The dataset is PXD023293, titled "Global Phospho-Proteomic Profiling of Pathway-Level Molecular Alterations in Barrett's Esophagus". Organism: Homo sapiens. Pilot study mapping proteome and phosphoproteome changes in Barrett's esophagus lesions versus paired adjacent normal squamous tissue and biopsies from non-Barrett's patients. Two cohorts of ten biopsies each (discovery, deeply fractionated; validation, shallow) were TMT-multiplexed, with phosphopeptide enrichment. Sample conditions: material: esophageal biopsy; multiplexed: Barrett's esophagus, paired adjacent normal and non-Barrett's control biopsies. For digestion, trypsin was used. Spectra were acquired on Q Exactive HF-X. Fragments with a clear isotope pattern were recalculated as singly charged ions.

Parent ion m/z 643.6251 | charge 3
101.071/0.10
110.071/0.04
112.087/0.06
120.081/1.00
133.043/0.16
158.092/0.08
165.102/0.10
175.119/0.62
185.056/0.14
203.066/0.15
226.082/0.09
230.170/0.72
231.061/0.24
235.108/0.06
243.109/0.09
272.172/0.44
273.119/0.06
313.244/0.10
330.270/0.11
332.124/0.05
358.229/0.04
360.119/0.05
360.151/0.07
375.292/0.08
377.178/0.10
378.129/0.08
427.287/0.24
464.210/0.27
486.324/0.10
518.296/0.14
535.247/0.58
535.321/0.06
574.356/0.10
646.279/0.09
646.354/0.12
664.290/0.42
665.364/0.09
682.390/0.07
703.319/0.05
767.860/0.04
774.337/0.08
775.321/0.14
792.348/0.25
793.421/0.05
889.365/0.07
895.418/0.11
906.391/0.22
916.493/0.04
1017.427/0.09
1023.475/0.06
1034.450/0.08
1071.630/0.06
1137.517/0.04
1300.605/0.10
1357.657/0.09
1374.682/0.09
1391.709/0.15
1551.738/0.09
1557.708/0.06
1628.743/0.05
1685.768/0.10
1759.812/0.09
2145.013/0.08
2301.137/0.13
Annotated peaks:
- y1+ +R, 175.119
- y3+ +SD, 377.178
- y4+ +S, 464.210
- y5+ +A, 535.247
- y6+ +E, 664.290
- y7+ +Q, 792.348
- y8+ +N, 906.391
- y9+ +Q, 1034.450
- y10+ +K(tmt), 1391.709
- y11+ +C(cam), 1551.738
- b2+ +DD, 231.061
- b3+ +F, 378.129
- b5+ +C(cam)K(tmt), 895.418
- b6+ +Q, 1023.475
- b7+ +N, 1137.517
- y1-NH3+, 158.092
- y2-NH3+, 273.119
- y3-NH3+, 360.151
- y6-H2O+, 646.279
- y7-H2O+, 774.337
- y7-NH3+, 775.321
- y8-NH3+, 889.365
- y9-NH3+, 1017.427
- y10-NH3+, 1374.682
- y11-NH3++, 767.860
- b3-H2O+, 360.119
- a2+, 203.066
- internal-QN, 243.109
- internal-K(tmt)Q, 486.324
- internal-C(cam)K(tmt), 518.296
- internal-C(cam)K(tmt)Q, 646.354
- internal-FC(cam)K(tmt), 665.364
- internal-FC(cam)K(tmt)Q, 793.421
- imm(Q), 101.071
- imm(R-NH3), 112.087
- imm(F), 120.081
- imm(C(cam)), 133.043
- tag ion, 230.170
Best hit: DDFC(cam)K(tmt)QNQEASSDR (0.99)
Modified residues: carbamidomethylation on C4 and a TMT 6/10/11-plex tag on K5 | Monoisotopic mass: 1927.8533 Da | Backbone bonds with an ion: 11 of 13 | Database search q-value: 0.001